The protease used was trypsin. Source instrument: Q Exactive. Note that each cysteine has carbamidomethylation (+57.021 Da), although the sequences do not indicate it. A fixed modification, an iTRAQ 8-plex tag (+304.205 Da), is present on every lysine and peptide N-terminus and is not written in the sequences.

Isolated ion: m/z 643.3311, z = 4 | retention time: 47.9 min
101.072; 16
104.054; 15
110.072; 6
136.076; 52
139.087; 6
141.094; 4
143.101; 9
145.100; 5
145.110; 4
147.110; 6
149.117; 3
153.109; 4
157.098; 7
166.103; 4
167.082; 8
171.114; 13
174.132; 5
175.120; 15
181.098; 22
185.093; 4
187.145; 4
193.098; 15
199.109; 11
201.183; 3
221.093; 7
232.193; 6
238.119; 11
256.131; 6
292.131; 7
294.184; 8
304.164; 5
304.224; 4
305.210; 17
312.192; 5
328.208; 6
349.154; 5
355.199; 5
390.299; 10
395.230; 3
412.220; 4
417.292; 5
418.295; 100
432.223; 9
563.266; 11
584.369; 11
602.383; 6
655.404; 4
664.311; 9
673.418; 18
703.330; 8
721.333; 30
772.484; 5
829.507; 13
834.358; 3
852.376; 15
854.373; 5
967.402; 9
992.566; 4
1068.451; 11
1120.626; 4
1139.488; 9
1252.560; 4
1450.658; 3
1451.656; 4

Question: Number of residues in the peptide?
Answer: Residue count: 21.

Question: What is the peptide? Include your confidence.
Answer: IPSAVGYQPTLATDMGTMQER
P(correct): 0.90

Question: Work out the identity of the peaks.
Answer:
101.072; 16 [imm Q]
104.054; 15 [imm M]
110.072; 6 [?]
136.076; 52 [imm Y]
139.087; 6 [?]
141.094; 4 [?]
143.101; 9 [?]
145.100; 5 [?]
145.110; 4 [?]
147.110; 6 [?]
149.117; 3 [?]
153.109; 4 [?]
157.098; 7 [int(VG)]
166.103; 4 [?]
167.082; 8 [int(PS-H2O)]
171.114; 13 [int(AV)]
174.132; 5 [?]
175.120; 15 [y1]
181.098; 22 [int(PT-H2O)]
185.093; 4 [int(PS)]
187.145; 4 [?]
193.098; 15 [int(GY-CO)]
199.109; 11 [int(PT)]
201.183; 3 [?]
221.093; 7 [int(GY)]
232.193; 6 [?]
238.119; 11 [int(PSA-H2O)]
256.131; 6 [int(PSA)]
292.131; 7 [int(YQ)]
294.184; 8 [int(PTL-H2O)]
304.164; 5 [y2]
304.224; 4 [?]
305.210; 17 [?]
312.192; 5 [int(PTL)]
328.208; 6 [?]
349.154; 5 [int(GYQ)]
355.199; 5 [int(PSAV)]
390.299; 10 [a1]
395.230; 3 [?]
412.220; 4 [int(PSAVG)]
417.292; 5 [?]
418.295; 100 [b1]
432.223; 9 [y3]
563.266; 11 [y4]
584.369; 11 [b3-H2O]
602.383; 6 [b3]
655.404; 4 [b4-H2O]
664.311; 9 [y5]
673.418; 18 [b4]
703.330; 8 [y6-H2O]
721.333; 30 [y6]
772.484; 5 [b5]
829.507; 13 [b6]
834.358; 3 [y7-H2O]
852.376; 15 [y7]
854.373; 5 [?]
967.402; 9 [y8]
992.566; 4 [b7]
1068.451; 11 [y9]
1120.626; 4 [b8]
1139.488; 9 [y10]
1252.560; 4 [y11]
1450.658; 3 [y13]
1451.656; 4 [y13 isotope]

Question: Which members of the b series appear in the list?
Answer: b1, b3, b4, b5, b6, b7 and b8.

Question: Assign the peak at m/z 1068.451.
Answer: m/z 1068.451 is identified as y9, representing the last 9 residues (TDMGTMQER), charge 1+.